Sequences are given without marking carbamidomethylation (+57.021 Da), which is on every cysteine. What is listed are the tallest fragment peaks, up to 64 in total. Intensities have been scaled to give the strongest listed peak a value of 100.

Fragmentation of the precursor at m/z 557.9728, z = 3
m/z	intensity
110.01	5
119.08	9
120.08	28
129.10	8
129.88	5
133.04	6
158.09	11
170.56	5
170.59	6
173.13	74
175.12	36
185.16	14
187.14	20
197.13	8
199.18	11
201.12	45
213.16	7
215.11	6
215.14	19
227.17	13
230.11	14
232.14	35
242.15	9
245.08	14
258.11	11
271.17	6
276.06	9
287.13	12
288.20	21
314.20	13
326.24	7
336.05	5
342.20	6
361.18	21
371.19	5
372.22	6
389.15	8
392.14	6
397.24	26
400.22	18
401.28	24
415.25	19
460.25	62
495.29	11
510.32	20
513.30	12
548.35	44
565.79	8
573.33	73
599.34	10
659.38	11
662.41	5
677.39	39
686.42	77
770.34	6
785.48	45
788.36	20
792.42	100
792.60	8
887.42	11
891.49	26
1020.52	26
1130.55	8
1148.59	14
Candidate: TQGLLCDVVILVEGR
How sure: high, 99%
Modified residues: only the fixed ones; Elemental formula: C72H126N20O23S; Error: -3.6 ppm; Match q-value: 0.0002; Source protein: Zinc finger and BTB domain-containing protein 7A (ZBTB7A, O95365); Residues whose order the peaks leave open: T1-Q2, C6-D7
Matched peaks:
imm C(cam) 133.04
y1-NH3 158.09
y1 175.12
y2-NH3 215.11
b2 230.11
y2 232.14
b3 287.13
internal VIL 326.24
y3 361.18
a4 372.22
internal LCD 389.15
b4 400.22
y4 460.25
b5-H2O 495.29
b5 513.30
y5 573.33
y6 686.42
b7-H2O 770.34
y7 785.48
b7 788.36
b8 887.42

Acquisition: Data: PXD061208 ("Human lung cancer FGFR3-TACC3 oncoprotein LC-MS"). Organism: Homo sapiens. The study looks for interaction partners that may mediate oncogenesis driven by the FGFR3-TACC3 fusion in lung cancer. FLAG immunoprecipitates from A549 cells expressing FGFR3 or one of two FGFR3-TACC3 fusion variants (FTS, FTL) were analysed by label-free quantitative proteomics. Recorded for this sample: strain: A549; material: cell lysate immunoprecipitate; extract: anti-FLAG immunoprecipitation. Enzyme used for proteolysis: trypsin. Acquisition: HCD on Orbitrap Exploris 480.